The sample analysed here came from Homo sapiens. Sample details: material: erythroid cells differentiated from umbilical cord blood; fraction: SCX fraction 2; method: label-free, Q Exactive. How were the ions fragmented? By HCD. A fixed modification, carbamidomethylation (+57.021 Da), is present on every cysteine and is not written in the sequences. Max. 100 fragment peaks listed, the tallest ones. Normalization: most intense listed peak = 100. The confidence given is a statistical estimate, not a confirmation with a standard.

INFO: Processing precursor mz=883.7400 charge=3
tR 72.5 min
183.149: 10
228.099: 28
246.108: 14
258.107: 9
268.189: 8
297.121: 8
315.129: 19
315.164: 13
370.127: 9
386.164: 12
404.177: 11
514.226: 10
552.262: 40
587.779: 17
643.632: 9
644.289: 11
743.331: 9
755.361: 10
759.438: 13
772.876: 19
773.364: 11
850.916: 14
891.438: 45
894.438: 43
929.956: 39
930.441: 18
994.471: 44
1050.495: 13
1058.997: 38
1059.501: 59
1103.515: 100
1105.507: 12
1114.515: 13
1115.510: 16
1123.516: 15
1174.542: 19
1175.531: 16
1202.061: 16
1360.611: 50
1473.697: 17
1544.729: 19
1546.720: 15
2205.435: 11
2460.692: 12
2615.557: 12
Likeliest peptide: TGSSAQEEASGVALGEAPDHSYESLR picked at isotope +1
Certainty: 90%
Modifications: none
Chemical formula: C109H170N32O45
Cleavages seen: 13 of 25
Source protein: Delta(3,5)-Delta(2,4)-dienoyl-CoA isomerase, mitochondrial (ECH1, Q13011)
Residues: 34-59
Neutral mass: 2648.198 Da (M+1 peak)
Fragment ions: 1103.52 -> y9; 1059.50 -> y20++ isotope; 1360.61 -> y12; 891.44 -> y7; 994.47 -> y19++; 894.44 -> y17++; 552.26 -> y9++; 929.96 -> y18++; 1059.00 -> y20++; 228.10 -> b3-H2O; 315.13 -> b4-H2O; 772.88 -> y14++; 1544.73 -> y14; 1174.54 -> y10; 587.78 -> y10++; 1473.70 -> y13; 1175.53 -> b13; 1202.06 -> y23++; 246.11 -> b3; 850.92 -> y16++; 1050.50 -> y20-NH3++; 1114.52 -> y21-NH3++; 386.16 -> b5-H2O; 404.18 -> b5; 514.23 -> b6-H2O; 258.11 -> int QE